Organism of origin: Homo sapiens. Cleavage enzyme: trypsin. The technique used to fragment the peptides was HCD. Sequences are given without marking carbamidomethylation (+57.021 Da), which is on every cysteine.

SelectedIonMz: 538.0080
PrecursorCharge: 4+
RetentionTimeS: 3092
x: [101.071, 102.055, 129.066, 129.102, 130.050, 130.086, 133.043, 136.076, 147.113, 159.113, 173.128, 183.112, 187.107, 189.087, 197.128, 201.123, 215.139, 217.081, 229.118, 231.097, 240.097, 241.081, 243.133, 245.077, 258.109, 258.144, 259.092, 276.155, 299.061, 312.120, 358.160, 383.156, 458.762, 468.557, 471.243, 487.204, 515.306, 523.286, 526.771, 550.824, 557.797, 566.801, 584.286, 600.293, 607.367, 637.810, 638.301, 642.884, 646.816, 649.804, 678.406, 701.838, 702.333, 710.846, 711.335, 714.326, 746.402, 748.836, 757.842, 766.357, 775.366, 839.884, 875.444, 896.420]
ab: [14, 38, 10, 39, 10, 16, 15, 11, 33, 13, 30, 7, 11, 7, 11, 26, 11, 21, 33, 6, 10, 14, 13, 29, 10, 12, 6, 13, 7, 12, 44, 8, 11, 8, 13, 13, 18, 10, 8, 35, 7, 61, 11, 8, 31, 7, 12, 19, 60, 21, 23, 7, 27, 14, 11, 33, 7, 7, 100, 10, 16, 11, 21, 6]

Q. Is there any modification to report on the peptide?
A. No.

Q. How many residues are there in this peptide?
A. Number of residues: 17.

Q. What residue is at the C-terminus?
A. Lysine, written K.

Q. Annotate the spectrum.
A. y1 147.113; y2 276.155; y7++ 458.762; y8++ 523.286; y9++ 566.801; y10++ 646.816; y11++ 710.846; y12++ 775.366; y13++ 839.884; b2 229.118; b3 358.160; b4 471.243; b5 600.293; y1-H2O 129.102; y1-NH3 130.086; y2-H2O 258.144; y9-H2O++ 557.797; y10-H2O++ 637.810; y10-NH3++ 638.301; y11-H2O++ 701.838; y11-NH3++ 702.333; y12-H2O++ 766.357; a2 201.123; int(DELE) 487.204; immonium Q 101.071; immonium E 102.055; immonium C(cam) 133.043

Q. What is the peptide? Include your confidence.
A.
#1 IDELEEQCSEINREKEK (almost certain, 99%)

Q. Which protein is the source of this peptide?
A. Homer protein homolog 2 (HOMER2, Q9NSB8), residues 229 to 245.

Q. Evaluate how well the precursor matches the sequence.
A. Theoretical m/z = 538.0074, thus error = +1.1 ppm.